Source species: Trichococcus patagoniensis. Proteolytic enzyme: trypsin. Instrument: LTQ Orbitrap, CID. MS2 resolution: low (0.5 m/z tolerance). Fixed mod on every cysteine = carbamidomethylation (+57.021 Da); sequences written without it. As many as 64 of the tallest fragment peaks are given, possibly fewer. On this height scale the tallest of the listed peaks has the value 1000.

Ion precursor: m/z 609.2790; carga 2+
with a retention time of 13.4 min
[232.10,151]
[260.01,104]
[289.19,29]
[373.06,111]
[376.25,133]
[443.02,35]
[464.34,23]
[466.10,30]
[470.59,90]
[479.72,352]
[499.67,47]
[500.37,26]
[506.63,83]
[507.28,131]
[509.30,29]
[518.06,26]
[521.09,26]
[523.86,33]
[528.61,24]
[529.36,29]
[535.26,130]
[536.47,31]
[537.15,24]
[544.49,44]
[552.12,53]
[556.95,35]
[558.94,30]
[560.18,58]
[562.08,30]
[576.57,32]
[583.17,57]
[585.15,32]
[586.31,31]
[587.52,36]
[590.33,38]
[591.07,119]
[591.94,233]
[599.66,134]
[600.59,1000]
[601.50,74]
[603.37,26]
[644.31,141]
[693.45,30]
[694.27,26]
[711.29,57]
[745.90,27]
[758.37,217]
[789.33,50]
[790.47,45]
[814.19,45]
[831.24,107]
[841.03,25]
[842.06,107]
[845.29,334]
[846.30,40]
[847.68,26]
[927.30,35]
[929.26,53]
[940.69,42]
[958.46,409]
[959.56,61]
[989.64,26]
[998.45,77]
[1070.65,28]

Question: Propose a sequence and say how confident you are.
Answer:
1. CVLSNHMSNR: confident

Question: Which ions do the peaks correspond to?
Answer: a2 = 232.10; b2 = 260.01; y2 = 289.19; b3 = 373.06; y3 = 376.25; y8²⁺ = 479.72; y4 = 507.28; precursor-H2O²⁺ = 600.59; y5 = 644.31; b6 = 711.29; y6 = 758.37; y7 = 845.29; y7 13C = 846.30; b8 = 929.26; y8 = 958.46; y8 13C = 959.56

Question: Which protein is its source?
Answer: Putative protease (C8U37_103151, A0A2T5IPK9), residues 180 to 189.

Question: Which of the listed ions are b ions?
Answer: b2, b3, b6 and b8.

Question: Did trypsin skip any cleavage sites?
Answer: It has none.

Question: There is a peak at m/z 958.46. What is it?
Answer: The signal at m/z 958.46 corresponds to y8, namely the last 8 residues (LSNHMSNR), charge 1+.